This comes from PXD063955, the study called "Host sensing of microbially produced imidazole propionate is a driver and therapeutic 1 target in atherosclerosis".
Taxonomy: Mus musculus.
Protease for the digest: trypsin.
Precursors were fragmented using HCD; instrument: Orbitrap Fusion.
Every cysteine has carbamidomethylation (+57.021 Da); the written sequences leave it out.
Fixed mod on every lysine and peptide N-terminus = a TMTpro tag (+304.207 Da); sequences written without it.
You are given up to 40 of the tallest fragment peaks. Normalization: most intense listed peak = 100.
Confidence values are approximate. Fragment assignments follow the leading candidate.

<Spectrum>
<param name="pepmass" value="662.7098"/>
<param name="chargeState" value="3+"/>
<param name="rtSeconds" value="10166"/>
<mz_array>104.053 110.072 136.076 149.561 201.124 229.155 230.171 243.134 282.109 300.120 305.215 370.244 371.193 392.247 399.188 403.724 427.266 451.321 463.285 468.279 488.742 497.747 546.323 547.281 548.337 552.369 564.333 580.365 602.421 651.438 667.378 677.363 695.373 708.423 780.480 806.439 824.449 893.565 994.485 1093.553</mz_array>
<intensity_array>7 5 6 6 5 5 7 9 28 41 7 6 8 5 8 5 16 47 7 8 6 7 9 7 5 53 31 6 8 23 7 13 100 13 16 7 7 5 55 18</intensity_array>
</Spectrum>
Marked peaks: 451.321 -> y1 +K; 552.369 -> y2 +T; 651.438 -> y3 +V; 780.480 -> y4 +E; 893.565 -> y5 +L; 392.247 -> b1 +S; 463.285 -> b2 +A; 564.333 -> b3 +T; 695.373 -> b4 +M; 994.485 -> b7 +PSD; 1093.553 -> b8 +V; 546.323 -> b3-18; 677.363 -> b4-18; 667.378 -> a4; 201.124 -> internal VT; 243.134 -> internal LE; 282.109 -> internal PSD-18; 300.120 -> internal PSD; 399.188 -> internal PSDV; 104.053 -> imm M; 305.215 -> whole tag
Best hit: SATMPSDVLEVTK
Confidence: high
Modified residues: only the fixed ones
Elemental formula: C74[13C]14H150N16[15N]4O28S
Calculated monoisotopic mass: 1985.1000 Da
Precursor error: +3.8 ppm
Backbone bonds with an ion: 10 of 12
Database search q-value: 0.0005
Order taken from the database: P5-D7